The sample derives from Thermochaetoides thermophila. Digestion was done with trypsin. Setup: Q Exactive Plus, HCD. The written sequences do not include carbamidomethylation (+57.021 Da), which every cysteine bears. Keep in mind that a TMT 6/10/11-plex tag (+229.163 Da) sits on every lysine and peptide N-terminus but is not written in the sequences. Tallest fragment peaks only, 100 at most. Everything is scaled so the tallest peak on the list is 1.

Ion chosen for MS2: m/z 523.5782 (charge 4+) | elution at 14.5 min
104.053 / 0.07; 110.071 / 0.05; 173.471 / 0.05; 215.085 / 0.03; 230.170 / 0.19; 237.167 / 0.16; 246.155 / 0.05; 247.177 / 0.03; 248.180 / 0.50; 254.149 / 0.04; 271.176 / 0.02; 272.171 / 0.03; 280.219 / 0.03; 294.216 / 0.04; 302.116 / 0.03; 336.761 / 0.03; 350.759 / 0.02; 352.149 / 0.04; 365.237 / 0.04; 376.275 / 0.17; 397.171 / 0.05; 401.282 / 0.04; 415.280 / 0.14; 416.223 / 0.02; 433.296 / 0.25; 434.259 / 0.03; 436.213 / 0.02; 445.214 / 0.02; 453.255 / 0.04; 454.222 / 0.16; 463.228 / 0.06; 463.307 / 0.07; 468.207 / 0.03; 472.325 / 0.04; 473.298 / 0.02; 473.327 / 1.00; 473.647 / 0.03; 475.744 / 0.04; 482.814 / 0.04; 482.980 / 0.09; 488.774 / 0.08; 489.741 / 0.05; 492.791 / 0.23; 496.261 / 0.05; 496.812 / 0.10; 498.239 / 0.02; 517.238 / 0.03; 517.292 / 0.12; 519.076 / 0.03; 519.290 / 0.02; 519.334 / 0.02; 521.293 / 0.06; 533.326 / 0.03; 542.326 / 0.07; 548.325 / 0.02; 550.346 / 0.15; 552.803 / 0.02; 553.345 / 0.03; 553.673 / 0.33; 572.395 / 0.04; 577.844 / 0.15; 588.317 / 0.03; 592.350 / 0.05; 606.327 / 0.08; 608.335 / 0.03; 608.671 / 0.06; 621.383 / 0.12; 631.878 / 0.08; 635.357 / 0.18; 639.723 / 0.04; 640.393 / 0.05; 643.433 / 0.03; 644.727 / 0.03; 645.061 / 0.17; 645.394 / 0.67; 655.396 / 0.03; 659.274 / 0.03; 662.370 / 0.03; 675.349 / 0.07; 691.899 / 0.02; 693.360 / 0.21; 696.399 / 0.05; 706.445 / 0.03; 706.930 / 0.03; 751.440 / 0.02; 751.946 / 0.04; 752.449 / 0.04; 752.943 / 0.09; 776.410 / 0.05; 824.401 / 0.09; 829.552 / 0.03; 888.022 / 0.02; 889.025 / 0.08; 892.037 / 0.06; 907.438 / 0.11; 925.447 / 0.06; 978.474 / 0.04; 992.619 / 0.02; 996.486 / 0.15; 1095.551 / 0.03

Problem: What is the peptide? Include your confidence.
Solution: KIEYPKPDGK
Estimated probability: 0.99
Also possible: none

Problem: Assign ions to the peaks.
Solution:
ion	m/z
whole tag	230.170
b1++	294.216
b2++	350.759
y1	376.275
b3++	415.280
y2	433.296
b6+++	482.980
b4++	496.812
p-H2O++++	519.076
y3	548.325
y6++	550.346
b8+++	553.673
y7++	631.878
y8++	696.399
y9++	752.943
b3	829.552
b4	992.619
Probable second peptide in the scan: GFVENMCHDAR (3+, m/z 522.24): y2 246.155, b2 434.259, y4 498.239, b3 533.326, b4 662.370, b5 776.410